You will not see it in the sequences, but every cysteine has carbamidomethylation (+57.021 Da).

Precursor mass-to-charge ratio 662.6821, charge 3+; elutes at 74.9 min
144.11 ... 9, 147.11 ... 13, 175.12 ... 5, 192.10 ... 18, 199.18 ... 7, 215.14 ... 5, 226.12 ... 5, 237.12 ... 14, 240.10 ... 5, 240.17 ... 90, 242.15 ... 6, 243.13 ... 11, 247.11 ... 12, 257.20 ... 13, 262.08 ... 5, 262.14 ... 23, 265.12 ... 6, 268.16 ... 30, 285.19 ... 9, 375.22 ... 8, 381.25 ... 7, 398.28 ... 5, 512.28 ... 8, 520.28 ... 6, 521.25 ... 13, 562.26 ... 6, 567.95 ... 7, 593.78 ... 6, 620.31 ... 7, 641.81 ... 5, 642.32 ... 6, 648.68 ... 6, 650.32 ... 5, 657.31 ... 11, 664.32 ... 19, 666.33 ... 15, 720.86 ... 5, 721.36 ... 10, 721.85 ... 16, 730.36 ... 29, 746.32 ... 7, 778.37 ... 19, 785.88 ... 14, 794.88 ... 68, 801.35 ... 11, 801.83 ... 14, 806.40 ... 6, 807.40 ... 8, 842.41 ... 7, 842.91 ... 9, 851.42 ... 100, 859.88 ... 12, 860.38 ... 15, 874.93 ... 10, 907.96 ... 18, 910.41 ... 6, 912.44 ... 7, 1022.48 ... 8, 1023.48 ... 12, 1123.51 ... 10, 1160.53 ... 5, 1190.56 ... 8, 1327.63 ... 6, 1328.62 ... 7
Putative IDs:
  (carb)-KLIEQYELREEHIDK, 99%
Formula: C87H140N24O29
Matched intensity: 50%
Backbone bonds with an ion: 10 of 14
Stretches of unproven order: Y6-E7, L8-E11
Matched peaks:
- y1, 147.11
- y2, 262.14
- y3, 375.22
- y4, 512.28
- y8(2+), 520.28
- y10(2+), 666.33
- y11(2+), 730.36
- y12(2+), 794.88
- y13(2+), 851.42
- y13(3+), 567.95
- y14(2+), 907.96
- b2, 285.19
- b3, 398.28
- y11-18(2+), 721.36
- y11-17(2+), 721.85
- y12-18(2+), 785.88
- y13-18(2+), 842.41
- y13-17(2+), 842.91
- b2-17, 268.16
- b3-17, 381.25
- a1, 144.11
- a2, 257.20
- internal IE-28, 215.14
- internal IE, 243.13

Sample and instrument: organism=Homo sapiens. The sample: strain: LoVo. Proteins were subjected to digestion with trypsin. The data were collected using HCD fragmentation.